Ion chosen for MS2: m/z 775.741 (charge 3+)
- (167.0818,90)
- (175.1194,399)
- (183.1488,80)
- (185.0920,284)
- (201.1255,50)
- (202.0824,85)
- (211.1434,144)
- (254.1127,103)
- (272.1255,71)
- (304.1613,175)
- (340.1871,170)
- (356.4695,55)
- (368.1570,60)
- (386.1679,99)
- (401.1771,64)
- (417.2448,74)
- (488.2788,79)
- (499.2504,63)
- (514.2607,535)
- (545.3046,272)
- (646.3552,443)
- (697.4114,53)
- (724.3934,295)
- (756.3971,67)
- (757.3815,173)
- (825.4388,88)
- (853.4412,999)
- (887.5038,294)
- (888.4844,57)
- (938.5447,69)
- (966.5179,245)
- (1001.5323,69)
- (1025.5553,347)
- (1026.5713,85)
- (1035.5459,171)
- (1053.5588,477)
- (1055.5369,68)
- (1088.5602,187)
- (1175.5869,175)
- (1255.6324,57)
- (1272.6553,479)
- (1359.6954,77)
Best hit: DREIPLELSPSSNLQTGAIER
Probability: 0.99
Modifications: none; Theoretical neutral mass: 2324.1972 Da; Share of listed intensity explained: 93%; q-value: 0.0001; Observed mass: 2324.201 Da; Order taken from the database: D1-E3, P5-L6, L14-Q15
Identified fragments: y1 at 175.1194, y2 at 304.1613, y3 at 417.2448, y4 at 488.2788, y5 at 545.3046, y6 at 646.3552, y8 at 887.5038, y9 at 1001.5323, y10 at 1088.5602, y11 at 1175.5869, y12 at 1272.6553, y13 at 1359.6954, b3 at 401.1771, b4 at 514.2607, b6 at 724.3934, b7 at 853.4412, b8 at 966.5179, b9 at 1053.5588, y7-H2O at 756.3971, y7-NH3 at 757.3815, y12-NH3 at 1255.6324, b9-H2O at 1035.5459, a9 at 1025.5553, int(SP-H2O) at 167.0818, int(IP-CO) at 183.1488, int(SP) at 185.0920, int(SN) at 202.0824, int(IP) at 211.1434, int(SPS-H2O) at 254.1127, int(SPS) at 272.1255, int(EIP) at 340.1871, int(PSSN) at 386.1679, int(PSSNL) at 499.2504

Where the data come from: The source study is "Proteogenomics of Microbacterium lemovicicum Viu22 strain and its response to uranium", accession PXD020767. The biological material was derived from Microbacterium sp. LEw-1055. The sample: strain: Viu22. The peptides result from digestion with trypsin. MS/MS acquired on Q Exactive HF.